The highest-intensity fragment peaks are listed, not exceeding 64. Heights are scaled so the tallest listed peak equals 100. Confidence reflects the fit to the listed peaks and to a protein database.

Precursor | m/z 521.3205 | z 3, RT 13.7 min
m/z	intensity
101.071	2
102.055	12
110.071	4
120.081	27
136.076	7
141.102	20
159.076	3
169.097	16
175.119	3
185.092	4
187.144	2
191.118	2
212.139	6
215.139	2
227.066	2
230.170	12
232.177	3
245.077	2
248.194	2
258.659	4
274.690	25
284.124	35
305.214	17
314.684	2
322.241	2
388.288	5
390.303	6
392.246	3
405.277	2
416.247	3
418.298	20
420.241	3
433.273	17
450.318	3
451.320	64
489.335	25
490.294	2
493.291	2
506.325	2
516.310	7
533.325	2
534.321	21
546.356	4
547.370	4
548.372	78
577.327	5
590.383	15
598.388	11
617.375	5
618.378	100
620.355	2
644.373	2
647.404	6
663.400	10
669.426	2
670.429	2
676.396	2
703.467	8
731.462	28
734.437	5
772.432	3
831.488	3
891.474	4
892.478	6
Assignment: [+304.2071]-LAEIPADPK[+304.2071] 99%
PTMs: a TMTpro tag on the N-terminus and a TMTpro tag on K9
Elemental formula: C59[13C]14H122N12[15N]4O20
From protein: Dedicator of cytokinesis protein 8 (Dock8, Q8C147)
Residues: 1998-2006
Precursor neutral mass: 1560.940 Da
Matched peaks: {"102.055": "imm. E", "141.102": "int. PA-CO", "169.097": "int. PA", "274.690": "y2++", "284.124": "int. PAD", "305.214": "whole tag", "390.303": "a1", "416.247": "y5++", "418.298": "b1", "451.320": "y1", "489.335": "b2", "548.372": "y2", "590.383": "a3", "618.378": "b3", "663.400": "y3", "703.467": "a4", "731.462": "b4", "734.437": "y4", "831.488": "y5"}

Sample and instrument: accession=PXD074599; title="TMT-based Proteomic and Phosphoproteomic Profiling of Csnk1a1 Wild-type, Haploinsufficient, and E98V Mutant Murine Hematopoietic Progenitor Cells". Sample from Mus musculus. Conditions of this sample: material: hematopoietic progenitor cells; extract: total proteome; mixed genotypes: Csnk1a1 wild type, heterozygous floxed, haploinsufficient, E98V mutant; fraction: 28. Digestion enzyme: trypsin. Instrument: Orbitrap Exploris 480 (fragmentation by HCD).